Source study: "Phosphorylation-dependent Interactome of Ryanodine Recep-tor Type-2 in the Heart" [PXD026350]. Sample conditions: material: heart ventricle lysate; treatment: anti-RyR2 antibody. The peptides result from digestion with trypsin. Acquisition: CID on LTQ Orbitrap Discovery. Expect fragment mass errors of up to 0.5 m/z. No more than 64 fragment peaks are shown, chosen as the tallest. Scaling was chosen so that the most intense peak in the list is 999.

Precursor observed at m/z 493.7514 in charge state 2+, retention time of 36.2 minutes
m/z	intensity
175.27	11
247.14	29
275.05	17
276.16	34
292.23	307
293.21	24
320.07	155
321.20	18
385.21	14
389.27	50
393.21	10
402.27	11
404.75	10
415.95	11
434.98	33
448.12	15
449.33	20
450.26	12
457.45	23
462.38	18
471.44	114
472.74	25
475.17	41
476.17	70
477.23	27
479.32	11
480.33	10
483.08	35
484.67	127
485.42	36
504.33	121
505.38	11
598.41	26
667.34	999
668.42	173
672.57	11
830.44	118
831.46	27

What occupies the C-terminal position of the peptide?
Arginine, symbol R.

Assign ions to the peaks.
276.16  y2
292.23  a2
320.07  b2
389.27  y3
483.08  b3
484.67  prec-18^2
504.33  y4
505.38  y4 iso1
598.41  b4
667.34  y5
668.42  y5 iso1
830.44  y6
831.46  y6 iso1

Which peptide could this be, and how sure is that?
[Carbamidomethyl]-VYYDLTR
Reliability: 85%
Next best: something unlisted (prob. 15%)

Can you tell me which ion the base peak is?
For m/z 667.34, the assignment is y5: the last 5 residues (YDLTR), charge 1+.

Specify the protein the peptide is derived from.
2-oxoglutarate dehydrogenase complex component E1 (Ogdh, Q60597), residues 908 to 914.

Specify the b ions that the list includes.
b2, b3 and b4.

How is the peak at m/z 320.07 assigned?
m/z 320.07 is b2: the first 2 residues (VY), charge 1+.